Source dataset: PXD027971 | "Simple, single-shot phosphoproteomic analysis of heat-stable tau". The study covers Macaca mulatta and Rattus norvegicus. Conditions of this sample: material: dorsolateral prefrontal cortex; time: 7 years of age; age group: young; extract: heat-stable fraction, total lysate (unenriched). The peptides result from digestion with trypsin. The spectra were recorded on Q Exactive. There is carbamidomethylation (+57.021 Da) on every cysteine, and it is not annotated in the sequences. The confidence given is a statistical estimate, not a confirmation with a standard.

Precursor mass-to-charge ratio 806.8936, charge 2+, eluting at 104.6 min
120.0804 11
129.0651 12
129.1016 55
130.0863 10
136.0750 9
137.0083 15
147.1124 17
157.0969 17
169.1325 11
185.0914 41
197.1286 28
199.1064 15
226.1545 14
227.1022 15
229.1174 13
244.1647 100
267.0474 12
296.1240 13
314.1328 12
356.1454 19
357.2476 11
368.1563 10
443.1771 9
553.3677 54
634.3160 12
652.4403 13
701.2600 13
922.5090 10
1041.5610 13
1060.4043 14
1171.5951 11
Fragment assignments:
- y1 +K, 147.1124
- y2 +P, 244.1647
- y3 +L, 357.2476
- y5 +PV, 553.3677
- y6 +V, 652.4403
- y9 +EME, 1041.5610
- b2 +SP, 185.0914
- b3 +E, 314.1328
- b4 +E, 443.1771
- b6 +EE, 701.2600
- b9 +MEV, 1060.4043
- y1-18, 129.1016
- y1-17, 130.0863
- y2-18, 226.1545
- b3-18, 296.1240
- a2, 157.0969
- VP-28 internal, 169.1325
- VP internal, 197.1286
- PE-28 internal, 199.1064
- PE internal, 227.1022
- EV internal, 229.1174
- PEE internal, 356.1454
Top candidate: SPEEEEMEVPVLPK (confidence 99%)
Molecular formula: C70H113N15O26S
Monoisotopic mass: 1611.7702 Da
Error: +1.5 ppm
Backbone bonds with an ion: 10 of 13
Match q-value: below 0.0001
From protein: Nuclear pore complex protein Nup153 (NUP153, F6V9A5)
Residues: 461-474
Order not fixed by the main ion series: S1-P2, M7-E8, P10-V11